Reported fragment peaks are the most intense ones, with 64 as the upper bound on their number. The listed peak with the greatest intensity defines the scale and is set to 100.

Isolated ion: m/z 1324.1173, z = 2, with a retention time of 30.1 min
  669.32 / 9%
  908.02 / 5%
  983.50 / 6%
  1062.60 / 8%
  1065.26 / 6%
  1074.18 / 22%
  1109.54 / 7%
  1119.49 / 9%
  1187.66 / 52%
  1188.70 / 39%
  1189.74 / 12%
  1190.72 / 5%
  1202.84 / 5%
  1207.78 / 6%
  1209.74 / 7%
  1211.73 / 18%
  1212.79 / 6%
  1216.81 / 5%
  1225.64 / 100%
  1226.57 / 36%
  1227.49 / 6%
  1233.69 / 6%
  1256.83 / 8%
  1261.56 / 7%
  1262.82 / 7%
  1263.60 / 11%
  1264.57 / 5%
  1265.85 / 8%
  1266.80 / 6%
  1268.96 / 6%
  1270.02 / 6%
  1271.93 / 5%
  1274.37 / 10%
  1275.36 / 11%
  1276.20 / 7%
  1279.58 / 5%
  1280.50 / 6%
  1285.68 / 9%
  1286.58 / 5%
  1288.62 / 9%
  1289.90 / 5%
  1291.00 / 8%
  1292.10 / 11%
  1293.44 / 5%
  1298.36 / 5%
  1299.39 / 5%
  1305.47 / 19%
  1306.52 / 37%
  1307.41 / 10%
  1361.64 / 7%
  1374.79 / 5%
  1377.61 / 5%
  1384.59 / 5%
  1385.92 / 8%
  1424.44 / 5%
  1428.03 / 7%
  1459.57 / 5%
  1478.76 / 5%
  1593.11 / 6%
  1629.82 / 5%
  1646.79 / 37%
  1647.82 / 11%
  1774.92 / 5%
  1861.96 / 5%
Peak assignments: 1062.60 is y12 | 1119.49 is y13 | 1263.60 is y15 | 1377.61 is y16 | 1478.76 is y17 | 1646.79 is y19 | 1774.92 is y21 | 1861.96 is y22 | 1074.18 is y25++ | 1109.54 is y26++ | 1211.73 is y28++ | 1384.59 is b15 | 1629.82 is y19-NH3 | 983.50 is b11-H2O | 1264.57 is y15 isotope | 1647.82 is y19 isotope
Peptide candidates:
  QPGFAPSTSGAPATNGSGPGSGPSTSASSK: fairly high
Molecular formula: C109H171N33O44 | Mass error: +1.6 ppm | Intensity explained: 22% | Bond coverage: 11 of 29 | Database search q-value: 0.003 | Protein: Uncharacterized protein (CHLRE_16g692050v5, A8JBG7) | Location: 26-55 | Species: Chlamydomonas reinhardtii

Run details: The sample derives from Chlamydomonas reinhardtii. Experimental condition: run type: fraction series; material: whole cells; fraction: 50. Protease: trypsin. Acquired with CID fragmentation. Expect fragment mass errors of up to 0.5 m/z.